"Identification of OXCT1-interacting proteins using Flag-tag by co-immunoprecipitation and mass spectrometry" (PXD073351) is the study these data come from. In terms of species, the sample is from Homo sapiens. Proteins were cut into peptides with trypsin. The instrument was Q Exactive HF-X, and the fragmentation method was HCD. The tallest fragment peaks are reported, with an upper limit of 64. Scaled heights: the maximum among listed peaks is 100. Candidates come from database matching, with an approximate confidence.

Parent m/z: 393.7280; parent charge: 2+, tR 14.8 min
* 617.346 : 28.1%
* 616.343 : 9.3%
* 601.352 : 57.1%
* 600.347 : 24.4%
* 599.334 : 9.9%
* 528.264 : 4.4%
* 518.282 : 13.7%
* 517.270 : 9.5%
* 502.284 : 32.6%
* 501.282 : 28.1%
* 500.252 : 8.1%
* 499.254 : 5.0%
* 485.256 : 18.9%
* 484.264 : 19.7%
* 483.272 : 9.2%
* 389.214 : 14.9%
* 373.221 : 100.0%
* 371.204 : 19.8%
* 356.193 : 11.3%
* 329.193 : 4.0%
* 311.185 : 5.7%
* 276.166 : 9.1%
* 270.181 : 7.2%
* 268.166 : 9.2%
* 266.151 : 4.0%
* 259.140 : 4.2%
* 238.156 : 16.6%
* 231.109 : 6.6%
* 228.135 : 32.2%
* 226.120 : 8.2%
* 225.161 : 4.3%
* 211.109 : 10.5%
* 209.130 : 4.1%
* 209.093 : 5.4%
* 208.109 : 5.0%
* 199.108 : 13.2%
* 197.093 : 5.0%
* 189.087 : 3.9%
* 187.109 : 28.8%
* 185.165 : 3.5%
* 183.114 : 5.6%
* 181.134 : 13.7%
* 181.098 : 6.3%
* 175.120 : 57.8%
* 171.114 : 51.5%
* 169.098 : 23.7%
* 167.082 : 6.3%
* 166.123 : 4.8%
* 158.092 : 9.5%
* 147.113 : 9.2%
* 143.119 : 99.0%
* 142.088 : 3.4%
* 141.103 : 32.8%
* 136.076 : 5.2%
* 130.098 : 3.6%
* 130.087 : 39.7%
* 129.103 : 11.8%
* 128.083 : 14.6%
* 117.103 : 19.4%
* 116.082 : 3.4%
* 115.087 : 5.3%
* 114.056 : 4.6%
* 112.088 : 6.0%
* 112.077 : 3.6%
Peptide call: GLVQP(ox)TR (0.65)
Assignments:
143.119: a2
175.120: y1
171.114: b2
371.204: y3-H2O
389.214: y3
158.092: y1-NH3
517.270: y4
616.343: y5
276.166: y2
500.252: y4-NH3
270.181: b3
112.088: immonium R-NH3
499.254: y4-H2O
259.140: y4++